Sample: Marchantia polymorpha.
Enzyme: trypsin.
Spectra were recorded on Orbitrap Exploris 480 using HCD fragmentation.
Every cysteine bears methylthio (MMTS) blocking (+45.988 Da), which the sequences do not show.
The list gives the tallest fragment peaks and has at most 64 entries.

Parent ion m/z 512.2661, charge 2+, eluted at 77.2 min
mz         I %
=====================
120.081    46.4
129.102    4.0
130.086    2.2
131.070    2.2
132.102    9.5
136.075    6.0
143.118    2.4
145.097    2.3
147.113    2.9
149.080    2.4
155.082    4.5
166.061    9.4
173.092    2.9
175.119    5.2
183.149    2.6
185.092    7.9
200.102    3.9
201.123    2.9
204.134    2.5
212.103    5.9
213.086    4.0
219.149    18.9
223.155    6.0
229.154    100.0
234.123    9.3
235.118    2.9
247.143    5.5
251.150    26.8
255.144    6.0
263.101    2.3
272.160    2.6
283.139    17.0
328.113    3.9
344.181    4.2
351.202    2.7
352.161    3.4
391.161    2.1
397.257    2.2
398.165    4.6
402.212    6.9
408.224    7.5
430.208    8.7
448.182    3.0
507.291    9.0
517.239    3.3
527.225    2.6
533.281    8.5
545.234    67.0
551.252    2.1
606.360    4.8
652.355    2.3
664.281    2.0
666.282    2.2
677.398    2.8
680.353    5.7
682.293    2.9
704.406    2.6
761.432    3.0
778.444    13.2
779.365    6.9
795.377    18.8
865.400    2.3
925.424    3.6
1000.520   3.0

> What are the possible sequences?
1. LHPGGAFDPL (prob. 99%)

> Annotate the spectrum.
ion	m/z
immonium F	120.08
y1+	132.10
PG internal	155.08
DP-CO internal	185.09
PGG internal	212.10
DP internal	213.09
a2+	223.16
y2+	229.15
HP internal	235.12
b2+	251.15
FD internal	263.10
PGGA internal	283.14
y3+	344.18
GAFD internal	391.16
PGGAF internal	430.21
b6+	533.28
PGGAFD internal	545.23
a7+	652.36
b7+	680.35
b8+	795.38

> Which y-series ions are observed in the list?
y1, y2 and y3.